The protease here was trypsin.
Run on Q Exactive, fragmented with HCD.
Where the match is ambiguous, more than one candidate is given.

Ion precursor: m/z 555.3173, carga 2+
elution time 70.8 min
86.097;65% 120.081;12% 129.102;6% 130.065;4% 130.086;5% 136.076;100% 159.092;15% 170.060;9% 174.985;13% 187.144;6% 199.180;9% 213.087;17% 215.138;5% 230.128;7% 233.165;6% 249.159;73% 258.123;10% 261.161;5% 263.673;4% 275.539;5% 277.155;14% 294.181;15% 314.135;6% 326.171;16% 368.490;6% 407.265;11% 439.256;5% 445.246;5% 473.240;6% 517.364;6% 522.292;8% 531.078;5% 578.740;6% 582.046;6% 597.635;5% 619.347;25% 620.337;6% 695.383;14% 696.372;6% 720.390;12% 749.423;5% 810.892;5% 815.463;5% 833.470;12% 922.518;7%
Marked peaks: 294.181 (y2), 407.265 (y3), 522.292 (y4), 619.347 (y5), 720.390 (y6), 833.470 (y7), 277.155 (b2), 129.102 (y1-H2O), 130.086 (y1-NH3), 815.463 (y7-H2O), 249.159 (a2), 187.144 (LT-CO internal), 213.087 (PD internal), 215.138 (LT internal), 233.165 (IF-CO internal), 261.161 (IF internal), 314.135 (TPD internal), 326.171 (PDI internal), 473.240 (PDIF internal), 86.097 (imm L/I), 120.081 (imm F), 136.076 (imm Y)
Best hit: YILTPDIFK
P(correct): 0.99
Competing matches: -
Chemical formula: C55H84N10O14
Theoretical neutral mass: 1108.6168 Da
Mass error: +2.9 ppm
Bond coverage: 6 of 8